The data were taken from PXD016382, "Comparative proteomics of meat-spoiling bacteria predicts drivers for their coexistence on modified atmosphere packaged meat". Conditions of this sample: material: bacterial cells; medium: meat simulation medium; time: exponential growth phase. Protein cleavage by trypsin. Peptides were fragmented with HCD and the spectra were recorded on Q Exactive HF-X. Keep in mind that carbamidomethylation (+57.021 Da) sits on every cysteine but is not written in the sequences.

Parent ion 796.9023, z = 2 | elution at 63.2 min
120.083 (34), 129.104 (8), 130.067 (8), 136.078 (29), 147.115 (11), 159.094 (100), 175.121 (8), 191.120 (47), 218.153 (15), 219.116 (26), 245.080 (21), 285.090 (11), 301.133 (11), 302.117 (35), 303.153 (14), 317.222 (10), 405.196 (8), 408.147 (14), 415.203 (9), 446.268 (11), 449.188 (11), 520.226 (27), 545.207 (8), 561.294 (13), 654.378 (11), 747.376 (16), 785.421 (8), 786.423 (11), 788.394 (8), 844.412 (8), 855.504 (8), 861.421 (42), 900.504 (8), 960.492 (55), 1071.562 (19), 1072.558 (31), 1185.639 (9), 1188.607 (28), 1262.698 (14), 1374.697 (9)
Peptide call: AFWN(deam)IVNWDEVAK (very high, 99%)
PTMs: deamidation on N4
Elemental formula: C76H105N17O21
Theoretical neutral mass: 1591.7671 Da
Precursor mass error: +14.4 ppm
Matched intensity: 73%
Bond coverage: 11 of 12
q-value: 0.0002
Precursor neutral mass: 1591.790 Da
Order not shown by the fragments: A1-F2
Labelled peaks: 159.09 W immonium, 960.49 y8+, 191.12 a2+, 861.42 y7+, 302.12 int(WN(deam)), 120.08 F immonium, 1188.61 y10+, 520.23 b4+, 219.12 b2+, 245.08 int(DE), 747.38 y6+, 218.15 y2+, 561.29 y5+, 449.19 int(FWN(deam)), 147.12 y1+, 446.27 y4+, 301.13 int(NW), 317.22 y3+, 415.20 int(WN(deam)I), 1374.70 y11+, 545.21 int(NWDE), 788.39 precursor-NH3++, 129.10 y1-H2O+, 405.20 b3+